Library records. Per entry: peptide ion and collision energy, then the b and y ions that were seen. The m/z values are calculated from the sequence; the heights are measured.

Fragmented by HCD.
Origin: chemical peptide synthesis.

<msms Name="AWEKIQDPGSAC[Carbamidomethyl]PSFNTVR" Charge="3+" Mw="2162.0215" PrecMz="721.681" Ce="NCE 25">
<mass>175.119 258.124 375.235 387.166 410.719 489.278 490.735 513.256 515.261 556.772 592.291 628.345 636.346 646.806 672.306 704.320 723.378 756.404 820.431 871.431 953.460 980.462 1025.505 1051.499 1112.537 1138.531 1183.574 1195.552 1292.605 1343.605</mass>
<y>20 110 20 30 240 40 130 20 10 50 50 50 40 110 50 20 80 80 1000 190 40 180 40 70 50 20 120 20 10 50</y>
<assignment>"y1" "b2" "y3" "b3" "y7^2" "y4" "y8^2" "b9^2" "b4" "b10^2" "b11^2" "b5" "y5" "y12^2" "b12^2" "y13^2" "y6" "b6" "y7" "b7" "y17^2" "y8" "b9" "y9" "b10" "y10" "b11" "y11" "y12" "b12"</assignment>
</msms>

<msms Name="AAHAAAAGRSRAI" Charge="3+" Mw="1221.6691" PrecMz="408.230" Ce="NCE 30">
<mass>143.081 280.140 351.178 365.720 401.238 422.215 436.757 446.272 472.275 493.252 540.805 576.323</mass>
<y>60 160 30 10 50 20 330 30 1000 20 320 50</y>
<assignment>"b2" "b3" "b4" "y7^2" "y8^2" "b5" "y9^2" "y4" "y10^2" "b6" "y11^2" "y12^2"</assignment>
</msms>

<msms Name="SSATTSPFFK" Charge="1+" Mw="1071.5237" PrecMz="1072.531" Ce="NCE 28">
<mass>294.181 347.156 441.250 535.236 538.302 625.334 726.382 779.357 827.430 898.467 926.425 985.499</mass>
<y>150 20 30 30 1000 270 130 50 70 100 40 30</y>
<assignment>"y2" "b4" "y3" "b6" "y4" "y5" "y6" "b8" "y7" "y8" "b9" "y9"</assignment>
</msms>